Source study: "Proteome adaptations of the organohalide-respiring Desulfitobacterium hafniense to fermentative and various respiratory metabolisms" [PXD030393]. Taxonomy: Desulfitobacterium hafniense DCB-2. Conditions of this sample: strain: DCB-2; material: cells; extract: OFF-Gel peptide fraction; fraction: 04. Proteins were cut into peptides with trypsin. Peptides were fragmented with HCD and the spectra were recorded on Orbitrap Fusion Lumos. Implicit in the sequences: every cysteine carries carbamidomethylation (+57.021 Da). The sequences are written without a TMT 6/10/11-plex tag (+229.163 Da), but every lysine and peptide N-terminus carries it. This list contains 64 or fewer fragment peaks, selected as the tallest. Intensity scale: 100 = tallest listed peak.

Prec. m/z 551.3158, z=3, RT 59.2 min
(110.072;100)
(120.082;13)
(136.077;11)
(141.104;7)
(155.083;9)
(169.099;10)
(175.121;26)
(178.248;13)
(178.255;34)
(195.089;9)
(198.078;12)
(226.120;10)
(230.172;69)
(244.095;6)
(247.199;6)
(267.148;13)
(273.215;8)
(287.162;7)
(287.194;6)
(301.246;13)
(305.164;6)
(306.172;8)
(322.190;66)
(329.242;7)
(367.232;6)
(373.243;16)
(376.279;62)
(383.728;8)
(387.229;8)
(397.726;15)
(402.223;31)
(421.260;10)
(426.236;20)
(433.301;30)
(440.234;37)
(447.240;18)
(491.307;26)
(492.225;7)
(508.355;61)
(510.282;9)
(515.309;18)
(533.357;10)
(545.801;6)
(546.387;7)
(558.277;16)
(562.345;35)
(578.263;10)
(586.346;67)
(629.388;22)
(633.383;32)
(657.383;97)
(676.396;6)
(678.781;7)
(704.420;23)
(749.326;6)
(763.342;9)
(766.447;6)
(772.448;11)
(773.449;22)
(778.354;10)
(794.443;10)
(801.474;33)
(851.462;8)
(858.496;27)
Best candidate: GDIAAHGPAAADK
Posterior probability: 99%
PTMs: only the fixed ones; Elemental formula: C66[13C]8H120N18[15N]2O22; Monoisotopic mass: 1650.9095 Da; Share of listed intensity explained: 58%; Cleavages seen: 12 of 12; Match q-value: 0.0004; Protein match: Cysteine-rich domain-containing protein (Dhaf_3863, B8FS91); Observed mass: 1650.926 Da; Order not shown by the fragments: none
Peak labels: immonium H = 110.072 | internal-PA-28 = 141.104 | internal-GP = 155.083 | internal-PA = 169.099 | internal-HG = 195.089 | internal-GPA = 226.120 | tag ion = 230.172 | b1 = 287.194 | y1 = 376.279 | b6^2 = 397.726 | b2 = 402.223 | b7^2 = 426.236 | y2 = 491.307 | b9^2 = 510.282 | b3 = 515.309 | b10^2 = 545.801 | y3 = 562.345 | b4 = 586.346 | a5 = 629.388 | y4 = 633.383 | b5 = 657.383 | y5 = 704.420 | a6 = 766.447 | b6 = 794.443 | y6 = 801.474 | b7 = 851.462 | y7 = 858.496